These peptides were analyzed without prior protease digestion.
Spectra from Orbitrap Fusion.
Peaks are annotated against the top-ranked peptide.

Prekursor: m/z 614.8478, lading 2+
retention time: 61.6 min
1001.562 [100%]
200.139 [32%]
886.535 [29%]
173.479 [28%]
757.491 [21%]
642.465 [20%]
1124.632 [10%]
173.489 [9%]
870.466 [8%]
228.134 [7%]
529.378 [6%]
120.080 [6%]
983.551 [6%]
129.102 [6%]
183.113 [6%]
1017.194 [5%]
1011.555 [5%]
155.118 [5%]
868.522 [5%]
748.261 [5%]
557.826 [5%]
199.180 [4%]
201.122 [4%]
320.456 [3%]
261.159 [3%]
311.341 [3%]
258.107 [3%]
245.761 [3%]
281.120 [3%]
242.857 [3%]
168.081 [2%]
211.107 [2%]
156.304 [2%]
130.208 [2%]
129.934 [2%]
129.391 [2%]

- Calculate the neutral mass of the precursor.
  (m/z − 1.00728) × 2 = 1227.681 Da.

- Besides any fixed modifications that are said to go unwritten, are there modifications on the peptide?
  No.

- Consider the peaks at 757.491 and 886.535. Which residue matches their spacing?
  Gap 129.044: glutamate (E), residue mass 129.043.

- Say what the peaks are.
  200.139 a2 | 211.107 b2-NH3 | 228.134 b2 | 529.378 y4 | 557.826 y9²⁺ | 642.465 y5 | 757.491 y6 | 868.522 y7-H2O | 886.535 y7 | 983.551 y8-H2O | 1001.562 y8

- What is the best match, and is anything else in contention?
  1) NLDEDLIRKL (firm)